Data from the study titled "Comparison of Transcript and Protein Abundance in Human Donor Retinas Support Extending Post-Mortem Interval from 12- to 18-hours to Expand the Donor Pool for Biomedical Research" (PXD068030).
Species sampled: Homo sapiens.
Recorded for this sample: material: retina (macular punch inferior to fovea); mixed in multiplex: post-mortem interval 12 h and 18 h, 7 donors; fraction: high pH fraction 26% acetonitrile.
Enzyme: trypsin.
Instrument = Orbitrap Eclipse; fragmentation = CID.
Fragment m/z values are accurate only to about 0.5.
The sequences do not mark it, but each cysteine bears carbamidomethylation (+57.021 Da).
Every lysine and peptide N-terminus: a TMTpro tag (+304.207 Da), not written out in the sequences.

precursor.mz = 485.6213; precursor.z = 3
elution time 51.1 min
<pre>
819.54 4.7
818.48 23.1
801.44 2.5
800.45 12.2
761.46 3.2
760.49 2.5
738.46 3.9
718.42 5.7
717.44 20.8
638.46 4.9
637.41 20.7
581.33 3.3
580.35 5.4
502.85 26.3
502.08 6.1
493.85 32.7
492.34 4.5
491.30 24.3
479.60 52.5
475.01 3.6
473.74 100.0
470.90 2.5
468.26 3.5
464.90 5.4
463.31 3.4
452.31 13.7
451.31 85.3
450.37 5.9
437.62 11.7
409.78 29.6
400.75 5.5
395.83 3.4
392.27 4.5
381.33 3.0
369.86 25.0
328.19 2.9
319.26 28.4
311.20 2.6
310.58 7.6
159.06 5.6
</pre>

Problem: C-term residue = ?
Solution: Lysine, K.

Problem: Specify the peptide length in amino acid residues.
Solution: The peptide is 7 residues long.

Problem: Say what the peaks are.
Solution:
451.31 → y1 +K
637.41 → y2 +W
319.26 → y2++
738.46 → y3 +T
369.86 → y3++
392.27 → b1 +S
491.30 → b2 +V
717.44 → b4 +PE
818.48 → b5 +T
409.78 → b5++
502.85 → b6++ +W
473.74 → y5-H2O++
800.45 → b5-H2O
400.75 → b5-H2O++
493.85 → b6-H2O++
463.31 → a2
479.60 → precursor-H2O+++
159.06 → imm W
452.31 → y1 isotope
492.34 → b2 isotope
638.46 → y2 isotope
718.42 → b4 isotope
801.44 → b5-H2O isotope
819.54 → b5 isotope

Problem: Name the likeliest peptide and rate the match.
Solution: SVPETWK
Match probability: 98%

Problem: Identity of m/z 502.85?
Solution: The m/z 502.85 peak is b6++, meaning the first 6 residues (SVPETW), charge 2+.

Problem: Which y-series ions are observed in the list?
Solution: y1, y2 and y3.